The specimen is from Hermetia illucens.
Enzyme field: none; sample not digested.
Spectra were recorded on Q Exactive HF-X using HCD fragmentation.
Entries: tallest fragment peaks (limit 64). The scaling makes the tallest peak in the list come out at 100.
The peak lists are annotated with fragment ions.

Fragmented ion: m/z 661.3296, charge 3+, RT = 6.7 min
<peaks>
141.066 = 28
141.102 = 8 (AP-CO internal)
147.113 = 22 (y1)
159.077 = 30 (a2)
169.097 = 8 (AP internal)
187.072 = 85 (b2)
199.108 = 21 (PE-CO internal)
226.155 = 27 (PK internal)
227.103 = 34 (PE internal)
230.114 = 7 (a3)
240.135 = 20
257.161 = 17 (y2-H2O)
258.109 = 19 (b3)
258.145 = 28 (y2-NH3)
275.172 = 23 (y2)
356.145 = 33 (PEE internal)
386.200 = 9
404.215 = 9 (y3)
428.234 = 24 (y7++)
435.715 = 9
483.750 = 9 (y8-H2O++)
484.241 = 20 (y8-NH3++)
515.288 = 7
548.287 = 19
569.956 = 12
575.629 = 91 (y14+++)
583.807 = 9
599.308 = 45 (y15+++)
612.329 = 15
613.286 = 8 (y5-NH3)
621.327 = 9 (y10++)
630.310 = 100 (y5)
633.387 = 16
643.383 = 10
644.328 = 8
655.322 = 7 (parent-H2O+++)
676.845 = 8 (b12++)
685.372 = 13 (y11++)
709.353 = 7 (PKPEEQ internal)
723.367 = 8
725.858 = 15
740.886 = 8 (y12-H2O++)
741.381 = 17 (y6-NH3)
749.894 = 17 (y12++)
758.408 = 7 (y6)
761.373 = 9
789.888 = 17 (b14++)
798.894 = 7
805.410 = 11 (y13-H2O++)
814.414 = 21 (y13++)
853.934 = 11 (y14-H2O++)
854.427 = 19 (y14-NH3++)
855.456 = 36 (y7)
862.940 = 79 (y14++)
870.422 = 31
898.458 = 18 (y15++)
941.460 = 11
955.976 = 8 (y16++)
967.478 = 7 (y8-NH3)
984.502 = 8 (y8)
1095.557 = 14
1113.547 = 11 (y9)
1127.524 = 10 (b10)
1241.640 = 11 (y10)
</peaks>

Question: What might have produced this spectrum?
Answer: ADAPEEKKEEPKPEEQK [0.99]